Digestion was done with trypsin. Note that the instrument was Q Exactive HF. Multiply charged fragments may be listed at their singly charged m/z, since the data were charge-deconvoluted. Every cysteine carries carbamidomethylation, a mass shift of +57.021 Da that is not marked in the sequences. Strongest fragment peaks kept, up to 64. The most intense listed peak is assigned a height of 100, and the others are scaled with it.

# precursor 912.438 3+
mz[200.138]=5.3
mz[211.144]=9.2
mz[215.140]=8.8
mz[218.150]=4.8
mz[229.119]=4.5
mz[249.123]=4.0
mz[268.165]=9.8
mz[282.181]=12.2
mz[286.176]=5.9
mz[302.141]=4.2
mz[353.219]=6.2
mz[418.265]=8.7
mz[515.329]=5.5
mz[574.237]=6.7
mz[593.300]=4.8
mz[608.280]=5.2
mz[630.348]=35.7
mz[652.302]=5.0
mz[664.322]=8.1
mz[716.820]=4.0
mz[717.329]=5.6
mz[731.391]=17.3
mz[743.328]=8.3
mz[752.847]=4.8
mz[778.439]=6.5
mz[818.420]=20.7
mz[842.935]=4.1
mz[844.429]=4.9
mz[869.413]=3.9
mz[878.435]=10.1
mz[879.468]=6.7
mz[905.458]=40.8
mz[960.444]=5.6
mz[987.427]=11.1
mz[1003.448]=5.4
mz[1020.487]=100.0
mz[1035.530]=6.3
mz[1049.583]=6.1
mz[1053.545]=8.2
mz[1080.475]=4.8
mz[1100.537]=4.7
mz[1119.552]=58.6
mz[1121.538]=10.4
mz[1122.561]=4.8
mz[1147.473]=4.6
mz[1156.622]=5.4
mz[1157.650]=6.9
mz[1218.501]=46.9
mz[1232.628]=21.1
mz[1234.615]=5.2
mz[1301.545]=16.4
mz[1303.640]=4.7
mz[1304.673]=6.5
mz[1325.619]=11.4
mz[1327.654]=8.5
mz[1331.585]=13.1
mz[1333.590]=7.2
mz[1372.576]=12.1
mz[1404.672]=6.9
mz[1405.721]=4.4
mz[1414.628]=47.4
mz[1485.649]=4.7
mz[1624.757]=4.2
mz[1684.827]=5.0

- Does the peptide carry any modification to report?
  No, there is none to report.

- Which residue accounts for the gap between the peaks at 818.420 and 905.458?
  For a gap of 87.038, the match is serine (S), with residue mass 87.032.

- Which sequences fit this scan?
  LDNLHSCFCALTALVDSSTPDSLAK
Confidence: very high, 99%
Also possible: none close

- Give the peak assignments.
  218.150 -> y2, 418.265 -> y4, 630.348 -> y6, 731.391 -> y7, 818.420 -> y8, 905.458 -> y9, 1020.487 -> y10, 1119.552 -> y11, 1232.628 -> y12, 229.119 -> b2, 593.300 -> b5, 987.427 -> b8, 1147.473 -> b9, 574.237 -> b9^2+, 1218.501 -> b10, 1331.585 -> b11, 716.820 -> b12^2+, 200.138 -> y2-H2O, 1003.448 -> y10-NH3, 1414.628 -> b12-H2O, 1485.649 -> b13-H2O, 743.328 -> b13-H2O^2+, 215.140 -> internal LT, 268.165 -> internal ALT-H2O, 286.176 -> internal ALT